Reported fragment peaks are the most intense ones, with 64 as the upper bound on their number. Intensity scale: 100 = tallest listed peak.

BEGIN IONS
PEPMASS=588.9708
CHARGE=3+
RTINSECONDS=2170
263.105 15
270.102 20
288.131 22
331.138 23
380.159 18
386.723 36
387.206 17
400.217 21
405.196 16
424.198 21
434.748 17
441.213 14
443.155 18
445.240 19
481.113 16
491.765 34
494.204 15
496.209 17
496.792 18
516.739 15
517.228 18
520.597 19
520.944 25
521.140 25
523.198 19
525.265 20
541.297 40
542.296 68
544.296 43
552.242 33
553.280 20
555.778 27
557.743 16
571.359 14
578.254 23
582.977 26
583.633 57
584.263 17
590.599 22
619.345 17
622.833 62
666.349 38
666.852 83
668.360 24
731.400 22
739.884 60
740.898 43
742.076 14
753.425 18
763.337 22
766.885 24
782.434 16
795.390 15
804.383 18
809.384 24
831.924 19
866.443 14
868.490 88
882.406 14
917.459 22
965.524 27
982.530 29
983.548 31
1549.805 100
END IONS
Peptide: NTAFSYVNPTKPSNPK (confident, 99%)
Modified residues: none | Theoretical neutral mass: 1763.8842 Da | Precursor mass error: +3.6 ppm | Matched intensity: 35% | Backbone bonds with an ion: 9 of 15 | From protein: Protein nucleotidyltransferase YdiU (ydiU, A5FG48) | Protein's organism: Flavobacterium johnsoniae | Neutral mass: 1763.891 Da | Order not fixed by the main ion series: N1-T2, P9-K11, S13-K16
Interpreted peaks: y4 = 445.240; y5 = 542.296; y8 = 868.490; y8++ = 434.748; y9 = 982.530; y9++ = 491.765; y10++ = 541.297; y11++ = 622.833; y12++ = 666.349; y13++ = 739.884; y14 = 1549.805; y5-NH3 = 525.265; y7-H2O = 753.425; y14-NH3++ = 766.885

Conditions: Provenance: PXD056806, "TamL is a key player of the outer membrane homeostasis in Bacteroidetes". The origin of the sample is Flavobacterium johnsoniae. Recorded for this sample: medium: CYE medium. Protease: trypsin. Instrument of acquisition: timsTOF Pro.